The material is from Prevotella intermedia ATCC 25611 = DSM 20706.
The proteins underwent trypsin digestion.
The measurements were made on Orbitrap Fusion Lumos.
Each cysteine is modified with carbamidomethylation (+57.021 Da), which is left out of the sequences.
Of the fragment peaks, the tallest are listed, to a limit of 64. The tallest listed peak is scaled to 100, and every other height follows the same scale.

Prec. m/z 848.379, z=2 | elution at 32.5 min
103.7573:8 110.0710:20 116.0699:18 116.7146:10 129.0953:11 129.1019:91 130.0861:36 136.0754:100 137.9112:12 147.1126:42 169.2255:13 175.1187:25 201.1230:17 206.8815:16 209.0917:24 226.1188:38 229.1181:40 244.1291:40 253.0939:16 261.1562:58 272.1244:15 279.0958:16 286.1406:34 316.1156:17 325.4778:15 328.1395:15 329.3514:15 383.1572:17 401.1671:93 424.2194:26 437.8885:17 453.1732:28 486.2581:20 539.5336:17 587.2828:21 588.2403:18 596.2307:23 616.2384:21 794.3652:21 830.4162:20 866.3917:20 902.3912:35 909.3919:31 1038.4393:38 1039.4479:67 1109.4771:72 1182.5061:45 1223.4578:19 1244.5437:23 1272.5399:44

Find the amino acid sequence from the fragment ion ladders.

Precursor m/z 848.379, charge 2+, neutral mass 1694.743 Da.

y series read C-terminus first; origin at water plus a proton (19.018):
y1 147.1126: +128.0948 = K
y2 261.1562: +114.0436 = N
y3 424.2194: +163.0632 = Y
y4 587.2828: +163.0634 = Y
y? 902.3912: +315.1084 = tentatively E + W, order unknown
y? 1039.4479: +137.0567 = H
y? 1182.5061: +143.0582 = E(+14.02)
From the final y ion to the whole peptide (MH+): 513.24 = an unread stretch

b series | from N-terminus | start H+ (1.007):
b? 286.1406: +285.1333 = tentatively E + R, or V + W, order unknown
b? 401.1671: +115.0265 = D
b? 794.3652: +393.1981 = an unread stretch
b? 909.3919: +115.0267 = D
b? 1038.4393: +129.0474 = E
b? 1109.4771: +71.0378 = A
b? 1272.5399: +163.0628 = Y
From the last b ion to the whole peptide (MH+ - H2O): 405.20 = an unread stretch

From b 401.1671, y 1182.5061 and the neutral mass: 113.08 = L/I

The steps fix {285.1333}DLE(me)HDEAYYNK, where a mass stands for residues that they leave open. L stands for leucine or isoleucine, which have the same mass.

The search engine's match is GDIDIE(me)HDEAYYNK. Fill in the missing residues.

285.1333 Da is GDI, whose residues add up to 285.132.
Total: 1694.742 Da calculated, 1694.743 Da from the precursor.

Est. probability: 0.90
Ion assignments: 136.08 = immonium Y | 401.17 = b4 | 129.10 = y1-18 | 1109.48 = b10 | 1039.45 = y8 | 261.16 = y2 | 1182.51 = y9 | 1272.54 = b11 | 147.11 = y1 | 229.12 = internal DI | 244.13 = y2-17 | 1038.44 = b9 | 130.09 = y1-17 | 902.39 = y7 | 286.14 = b3 | 909.39 = b8 | 453.17 = internal HDEA | 424.22 = y3 | 1244.54 = a11 | 794.37 = b7 | 587.28 = y4 | 110.07 = immonium H | 201.12 = internal DI-28 | 316.12 = internal DEA | 383.16 = b4-18 | 253.09 = internal HD